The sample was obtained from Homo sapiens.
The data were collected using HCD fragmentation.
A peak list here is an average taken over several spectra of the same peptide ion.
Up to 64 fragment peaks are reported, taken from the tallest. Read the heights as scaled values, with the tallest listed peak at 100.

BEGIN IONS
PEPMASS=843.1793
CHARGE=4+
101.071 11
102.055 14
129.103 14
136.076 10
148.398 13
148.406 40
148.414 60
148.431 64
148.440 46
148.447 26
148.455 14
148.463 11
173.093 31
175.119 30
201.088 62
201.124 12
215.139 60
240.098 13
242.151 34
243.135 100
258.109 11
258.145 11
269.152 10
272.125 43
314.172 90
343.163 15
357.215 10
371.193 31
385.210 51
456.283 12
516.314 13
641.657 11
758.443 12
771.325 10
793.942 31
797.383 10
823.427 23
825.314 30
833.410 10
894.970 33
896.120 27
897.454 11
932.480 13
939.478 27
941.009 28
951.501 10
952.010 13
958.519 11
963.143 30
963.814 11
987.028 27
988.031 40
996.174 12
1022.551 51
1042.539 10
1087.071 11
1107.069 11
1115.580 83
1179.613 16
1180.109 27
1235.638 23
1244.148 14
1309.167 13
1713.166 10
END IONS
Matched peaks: 101.071 [immonium Q], 102.055 [immonium E], 129.103 [y1-H2O], 215.139 [a2], 240.098 [int(GEA-H2O)], 242.151 [int(AAV)], 243.135 [b2], 258.109 [int(GEA)], 258.145 [y2-NH3], 272.125 [int(EAA)], 314.172 [b3], 357.215 [a4], 371.193 [int(EAAV)], 385.210 [b4], 516.314 [y5], 758.443 [y7], 793.942 [y14²⁺], 894.970 [y16²⁺], 896.120 [y25³⁺], 958.519 [y9], 987.028 [y18²⁺], 1022.551 [y19²⁺], 1087.071 [y20²⁺], 1107.069 [y21-NH3²⁺], 1115.580 [y21²⁺], 1179.613 [y22²⁺], 1180.109 [y22²⁺ M+1]
Match: LEAAVAEAEQQGEAALSDARC[Carbamidomethyl]KLAELEGALQK
Confidence: 90%
Chemical formula: C141H237N41O52S | Monoisotopic mass: 3368.6882 Da | Matched intensity: 51% | Cleavages seen: 14 of 31 | Protein match: Keratin, type II cuticular Hb5 (KRT85, P78386) | Location: 363-394 | Order not fixed by the main ion series: L1-E2, V5-E7, A8-Q10, A15-L16, S17-D18, A19-L23, A24-E25, L26-E27, G28-K32